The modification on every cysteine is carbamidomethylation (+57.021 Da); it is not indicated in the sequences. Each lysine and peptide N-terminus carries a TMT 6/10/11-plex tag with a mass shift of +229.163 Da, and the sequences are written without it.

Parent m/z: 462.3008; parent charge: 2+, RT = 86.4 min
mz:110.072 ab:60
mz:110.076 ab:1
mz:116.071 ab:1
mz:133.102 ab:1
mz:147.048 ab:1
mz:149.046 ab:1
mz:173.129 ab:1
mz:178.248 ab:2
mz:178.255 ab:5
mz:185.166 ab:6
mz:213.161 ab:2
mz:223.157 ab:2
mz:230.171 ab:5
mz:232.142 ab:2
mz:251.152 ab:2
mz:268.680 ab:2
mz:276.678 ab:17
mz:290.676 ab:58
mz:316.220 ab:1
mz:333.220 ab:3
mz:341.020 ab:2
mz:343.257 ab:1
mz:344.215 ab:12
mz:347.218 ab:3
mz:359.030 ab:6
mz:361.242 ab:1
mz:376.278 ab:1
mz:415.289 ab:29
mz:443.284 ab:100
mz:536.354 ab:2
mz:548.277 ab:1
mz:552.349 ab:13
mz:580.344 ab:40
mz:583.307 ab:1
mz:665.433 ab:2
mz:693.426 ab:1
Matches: {"GGVHLVL": "about even"}
Annotated peaks:
443.284,b3
110.072,immonium H
290.676,b4²⁺
580.344,b4
415.289,a3
552.349,a4
344.215,b2
230.171,cleaved tag
347.218,b5²⁺
223.157,HL-CO internal
665.433,a5
251.152,HL internal
213.161,y2-H2O
316.220,a2
693.426,b5

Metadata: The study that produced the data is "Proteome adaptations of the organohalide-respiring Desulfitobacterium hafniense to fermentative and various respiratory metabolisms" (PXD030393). Sample origin: Desulfitobacterium hafniense DCB-2. Conditions of this sample: strain: DCB-2; material: cells; extract: OFF-Gel peptide fraction; fraction: 09. Proteins were subjected to digestion with trypsin. Recorded with HCD fragmentation (instrument: Orbitrap Fusion Lumos).